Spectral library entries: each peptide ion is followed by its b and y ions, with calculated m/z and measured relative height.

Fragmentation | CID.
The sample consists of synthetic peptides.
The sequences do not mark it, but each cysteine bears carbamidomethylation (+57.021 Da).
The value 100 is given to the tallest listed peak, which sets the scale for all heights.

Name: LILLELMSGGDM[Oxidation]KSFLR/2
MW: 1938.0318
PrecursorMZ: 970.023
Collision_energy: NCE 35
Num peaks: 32
340.259 16 b3
435.271 17 y3
453.344 11 b4
485.245 2 y8++
513.755 5 y9++
522.303 26 y4
557.271 7 y10++
582.386 60 b5
650.398 25 y5
679.334 37 y12++
695.470 34 b6
709.375 25 b13++
743.855 13 y13++
752.891 21 b14++
797.434 100 y6
826.425 64 b15++
826.511 64 b7
856.939 39 y15++
882.967 44 b16++
912.461 55 y7
1026.504 58 y9
1027.586 93 b10
1113.536 100 y10
1142.613 28 b11
1244.576 48 y11
1289.648 17 b12
1357.660 39 y12
1486.703 18 y13
1504.775 14 b14
1599.787 8 y14
1651.843 5 b15
1712.871 2 y15

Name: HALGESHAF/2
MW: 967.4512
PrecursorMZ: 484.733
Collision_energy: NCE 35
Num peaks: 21
166.086 11 y1
209.103 21 b2
231.111 1 y4++
237.123 5 y2
298.145 1 b6++
322.187 5 b3
324.143 1 y6++
366.675 66 b7++
374.182 4 y3
379.209 3 b4
402.193 100 b8++
416.203 1 y8++
461.214 16 y4
508.251 10 b5
590.257 1 y5
595.283 8 b6
647.278 10 y6
732.342 6 b7
760.362 26 y7
803.379 9 b8
831.400 9 y8

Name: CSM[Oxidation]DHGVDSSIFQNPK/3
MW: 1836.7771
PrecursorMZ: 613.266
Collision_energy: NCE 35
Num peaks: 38
244.166 4 y2
248.070 2 b2
317.171 5 y5++
324.099 3 b5++
352.610 4 b6++
358.208 8 y3
373.713 7 y6++
395.105 2 b3
402.144 5 b7++
417.229 2 y7++
459.658 17 b8++
486.267 17 y4
503.174 14 b9++
510.132 8 b4
518.259 7 y9++
546.690 30 b10++
596.304 30 y11++
633.336 100 y5
647.191 4 b5
676.766 9 b12++
704.213 4 b6
722.347 17 y13++
740.795 12 b13++
746.420 29 y6
795.865 7 y14++
797.817 8 b14++
803.281 10 b7
833.452 13 y7
839.380 5 y15++
846.343 14 b15++
918.308 7 b8
920.484 9 y8
1005.340 3 b9
1035.510 8 y9
1092.372 8 b10
1134.579 1 y10
1205.456 2 b11
1352.525 1 b12

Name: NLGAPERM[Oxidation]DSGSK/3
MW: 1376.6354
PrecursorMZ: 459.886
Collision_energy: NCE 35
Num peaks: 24
147.113 1 y1
228.134 14 b2
234.145 1 y2
247.116 1 y5++
285.156 2 b3
291.166 1 y3
356.193 3 b4
369.698 1 b7++
378.198 2 y4
398.685 1 y7++
443.216 1 b8++
453.246 1 b5
500.729 1 b9++
511.732 18 y9++
544.245 2 b10++
547.251 5 y10++
572.756 1 b11++
575.761 100 y11++
582.288 3 b6
616.272 1 b12++
632.304 3 y12++
640.261 1 y6
796.362 1 y7
1022.457 1 y9

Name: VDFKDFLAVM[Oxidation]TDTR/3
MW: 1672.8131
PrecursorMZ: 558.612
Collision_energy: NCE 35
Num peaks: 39
175.119 1 y1
196.100 1 y3++
215.103 8 b2
245.637 1 b4++
246.624 1 y4++
276.167 30 y2
303.150 1 b5++
320.142 14 y5++
362.171 4 b3
369.676 47 y6++
391.194 17 y3
405.195 16 y7++
433.226 11 b7++
461.737 3 y8++
468.745 39 b8++
490.266 3 b4
492.241 59 y4
518.279 69 b9++
535.271 3 y9++
591.797 32 b10++
592.784 7 y10++
605.293 3 b5
639.277 100 y5
642.321 10 b11++
656.832 3 y11++
699.834 15 b12++
730.366 34 y12++
738.345 27 y6
750.358 4 b13++
752.361 7 b6
787.880 10 y13++
809.382 14 y7
865.445 28 b7
922.466 3 y8
936.483 73 b8
1035.551 16 b9
1069.535 1 y9
1182.586 1 b10
1184.562 1 y10

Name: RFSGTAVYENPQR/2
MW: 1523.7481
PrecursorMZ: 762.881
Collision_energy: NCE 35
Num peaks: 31
303.178 2 y2
304.177 3 b2
310.661 1 b6++
360.195 1 b7++
391.209 2 b3
400.230 15 y3
403.693 1 y6++
441.727 1 b8++
448.230 2 b4
453.227 1 y7++
506.248 2 b9++
514.273 95 y4
539.270 1 y9++
549.278 3 b5
563.270 2 b10++
611.796 3 b11++
620.315 6 b6
643.316 6 y5
719.383 28 b7
806.379 16 y6
882.447 17 b8
905.448 10 y7
976.485 10 y8
1011.489 100 b9
1077.532 4 y9
1125.532 56 b10
1134.554 9 y10
1221.586 18 y11
1222.585 12 b11
1350.644 21 b12
1368.654 26 y12

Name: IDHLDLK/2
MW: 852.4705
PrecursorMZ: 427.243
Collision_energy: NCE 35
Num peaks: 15
147.113 6 y1
229.118 4 b2
240.134 1 b4++
260.197 88 y2
313.187 26 y5++
354.190 1 b6++
366.177 16 b3
370.701 8 y6++
375.224 3 y3
479.261 3 b4
488.308 6 y4
594.288 100 b5
625.367 15 y5
707.372 5 b6
740.394 7 y6

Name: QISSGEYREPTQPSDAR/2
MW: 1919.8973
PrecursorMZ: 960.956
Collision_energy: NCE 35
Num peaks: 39
329.182 1 b3
361.183 2 y3
416.214 1 b4
436.217 1 y8++
448.215 1 y4
461.225 1 b8++
473.235 1 b5
500.738 1 y9++
545.268 21 y5
574.273 1 b10++
578.789 1 y10++
602.278 2 b6
660.321 41 y11++
673.326 4 y6
724.842 1 y12++
753.353 3 y13++
765.341 1 b7
774.374 2 y7
780.868 1 b14++
796.869 6 y14++
838.382 1 b15++
840.385 6 y15++
871.427 56 y8
873.900 7 b16++
921.442 14 b8
1000.469 12 y9
1050.485 24 b9
1147.538 1 b10
1156.571 1 y10
1248.585 2 b11
1319.634 7 y11
1376.644 12 b12
1473.697 1 b13
1505.698 1 y13
1560.729 2 b14
1592.730 1 y14
1675.756 100 b15
1679.762 1 y15
1746.793 5 b16

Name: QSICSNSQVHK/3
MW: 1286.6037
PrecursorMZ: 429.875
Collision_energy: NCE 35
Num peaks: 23
147.113 6 y1
192.124 1 y3++
216.098 2 b2
256.153 1 y4++
284.172 11 y2
299.669 5 y5++
329.182 9 b3
356.690 12 y6++
383.240 6 y3
400.206 100 y7++
480.222 96 y8++
489.213 1 b4
511.299 4 y4
536.764 27 y9++
571.256 10 b10++
580.280 12 y10++
598.331 7 y5
690.288 1 b6
712.374 1 y6
799.406 1 y7
905.378 1 b8
959.436 1 y8
1004.447 1 b9